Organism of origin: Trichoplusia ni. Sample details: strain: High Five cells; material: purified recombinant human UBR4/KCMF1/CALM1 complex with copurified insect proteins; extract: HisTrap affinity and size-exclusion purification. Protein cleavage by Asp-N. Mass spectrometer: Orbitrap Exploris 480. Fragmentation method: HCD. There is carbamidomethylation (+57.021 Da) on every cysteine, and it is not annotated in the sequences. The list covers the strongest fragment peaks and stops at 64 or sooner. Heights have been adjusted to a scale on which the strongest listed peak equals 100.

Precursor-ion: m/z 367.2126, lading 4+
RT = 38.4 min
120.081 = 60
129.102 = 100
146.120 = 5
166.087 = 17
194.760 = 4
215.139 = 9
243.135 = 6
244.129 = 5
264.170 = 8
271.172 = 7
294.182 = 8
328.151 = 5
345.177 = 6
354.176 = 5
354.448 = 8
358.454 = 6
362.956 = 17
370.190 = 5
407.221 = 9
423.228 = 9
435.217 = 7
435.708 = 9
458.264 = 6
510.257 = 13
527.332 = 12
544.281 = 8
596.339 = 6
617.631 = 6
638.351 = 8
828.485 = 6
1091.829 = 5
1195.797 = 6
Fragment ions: 166.087 y1 +F | 294.182 y2 +K | 423.228 y3 +E | 510.257 y4 +S | 638.351 y5 +K | 345.177 b3 +KTD | 828.485 b7 | 328.151 b3-NH3 | 362.956 prec-NH3++++ | 458.264 internal TDKI | 120.081 imm. F
Call: KTDKIEIKSEKF, 99%
Modifications: none
Chemical formula: C66H112N16O21
Share of listed intensity explained: 40%
Bond coverage: 6 of 11
From protein: Uncharacterized protein LOC113496134 (LOC113496134, A0A7E5VRY9)
Observed mass: 1464.821 Da
Termini: one end was not made by the enzyme